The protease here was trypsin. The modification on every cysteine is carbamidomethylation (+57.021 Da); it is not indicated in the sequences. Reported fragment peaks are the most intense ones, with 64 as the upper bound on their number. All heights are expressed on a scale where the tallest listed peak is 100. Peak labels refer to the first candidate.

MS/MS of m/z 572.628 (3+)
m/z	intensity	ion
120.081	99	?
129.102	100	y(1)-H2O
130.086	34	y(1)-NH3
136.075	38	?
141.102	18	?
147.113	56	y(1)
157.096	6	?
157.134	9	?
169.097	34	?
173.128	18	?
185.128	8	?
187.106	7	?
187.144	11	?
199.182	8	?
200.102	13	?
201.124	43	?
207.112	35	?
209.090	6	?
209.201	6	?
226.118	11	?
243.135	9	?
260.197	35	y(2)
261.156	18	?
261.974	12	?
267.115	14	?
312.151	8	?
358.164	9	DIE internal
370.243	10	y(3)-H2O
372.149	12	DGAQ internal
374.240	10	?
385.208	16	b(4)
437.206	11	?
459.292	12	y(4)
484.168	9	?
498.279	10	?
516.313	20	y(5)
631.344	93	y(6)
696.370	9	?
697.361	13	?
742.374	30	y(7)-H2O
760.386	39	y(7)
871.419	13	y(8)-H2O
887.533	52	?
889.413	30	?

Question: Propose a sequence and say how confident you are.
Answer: LGVDIESLEEDGAQIK [almost certain]

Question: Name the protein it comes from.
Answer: Pyridine nucleotide-disulfide oxidoreductase (B0X56_04635, A0ABD6QWW5, Helicobacter pylori), residues 220 to 235 (other genes whose proteins hold it: 8).

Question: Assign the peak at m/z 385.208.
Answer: Ion: b(4). m/z: 385.208. Corresponds to the first 4 residues (LGVD), charge 1+.

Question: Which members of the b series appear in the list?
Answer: b4.